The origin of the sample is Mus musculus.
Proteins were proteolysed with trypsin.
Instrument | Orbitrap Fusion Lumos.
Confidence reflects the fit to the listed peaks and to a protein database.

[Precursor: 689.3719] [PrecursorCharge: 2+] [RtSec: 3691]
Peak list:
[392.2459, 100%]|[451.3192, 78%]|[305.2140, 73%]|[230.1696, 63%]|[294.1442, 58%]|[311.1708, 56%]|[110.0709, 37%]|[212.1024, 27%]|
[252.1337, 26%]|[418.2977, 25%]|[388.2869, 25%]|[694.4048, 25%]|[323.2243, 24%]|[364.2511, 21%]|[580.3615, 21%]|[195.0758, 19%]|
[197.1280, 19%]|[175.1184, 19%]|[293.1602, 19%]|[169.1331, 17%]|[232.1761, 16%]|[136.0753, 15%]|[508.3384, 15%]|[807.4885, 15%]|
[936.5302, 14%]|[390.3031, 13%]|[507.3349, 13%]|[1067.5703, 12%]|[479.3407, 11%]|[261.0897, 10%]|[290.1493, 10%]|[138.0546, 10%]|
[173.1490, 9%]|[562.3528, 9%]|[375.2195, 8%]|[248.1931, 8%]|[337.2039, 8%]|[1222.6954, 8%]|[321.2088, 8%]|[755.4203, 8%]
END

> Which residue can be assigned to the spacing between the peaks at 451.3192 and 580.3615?
The two peaks differ by 129.0423; this matches glutamate (E), residue mass 129.0426.

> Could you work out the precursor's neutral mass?
From (m/z − 1.00728) × 2 we get 1376.729 Da.

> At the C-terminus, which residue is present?
The residue is lysine (K).

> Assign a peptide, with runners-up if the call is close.
NPVMELNEK(+304.21)
Conf.: 0.99
Next best: none found

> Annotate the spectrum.
195.0758 b2-17 | 212.1024 b2 | 293.1602 b3-18 | 294.1442 b3-17 | 305.2140 intact tag | 311.1708 b3 | 451.3192 y1 | 562.3528 y2-18 | 580.3615 y2 | 694.4048 y3 | 807.4885 y4 | 936.5302 y5 | 1067.5703 y6

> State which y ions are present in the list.
y1, y2, y3, y4, y5 and y6.

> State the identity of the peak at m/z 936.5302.
The ion y5 accounts for m/z 936.5302: the last 5 residues (ELNEK), charge 1+.

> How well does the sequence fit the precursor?
The deviation from the calculated m/z of 689.3720 is -0.1 ppm.

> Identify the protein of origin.
Spermatid perinuclear RNA-binding protein (Strbp, Q91WM1), residues 513 to 521 (not unique: other genes encoding it, 1).